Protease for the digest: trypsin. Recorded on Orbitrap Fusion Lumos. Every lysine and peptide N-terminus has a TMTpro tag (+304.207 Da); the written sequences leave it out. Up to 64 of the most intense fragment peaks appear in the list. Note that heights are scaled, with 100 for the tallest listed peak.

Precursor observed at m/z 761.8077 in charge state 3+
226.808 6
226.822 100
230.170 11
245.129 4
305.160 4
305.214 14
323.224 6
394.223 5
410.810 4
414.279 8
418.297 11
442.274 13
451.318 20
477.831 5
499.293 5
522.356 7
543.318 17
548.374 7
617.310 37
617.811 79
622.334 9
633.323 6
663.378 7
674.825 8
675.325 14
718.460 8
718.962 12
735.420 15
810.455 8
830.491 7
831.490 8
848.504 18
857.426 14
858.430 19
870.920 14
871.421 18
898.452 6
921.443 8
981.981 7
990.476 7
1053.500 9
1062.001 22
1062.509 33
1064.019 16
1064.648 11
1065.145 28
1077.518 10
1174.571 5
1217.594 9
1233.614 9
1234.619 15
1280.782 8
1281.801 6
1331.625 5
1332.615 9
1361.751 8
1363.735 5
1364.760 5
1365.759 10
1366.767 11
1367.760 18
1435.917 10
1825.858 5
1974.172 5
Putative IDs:
#1 SETLLPLVGDKAK (confidence 90%)
Modified residues: only the fixed ones | Calculated mass: 2282.4031 Da | Explained intensity: 15% | Bonds covered: 6 of 12 | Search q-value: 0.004 | Measured neutral mass: 2282.401 Da | Order not fixed by the main ion series: S1-T3, P6-D10
Fragment ions: 451.318 = y1 | 848.504 = b5 | 735.420 = b4 | 305.214 = intact tag | 718.962 = y8++ M+1 | 1435.917 = y8 | 622.334 = b3 | 718.460 = y8++ | 830.491 = b5-H2O | 522.356 = y2 | 477.831 = y3++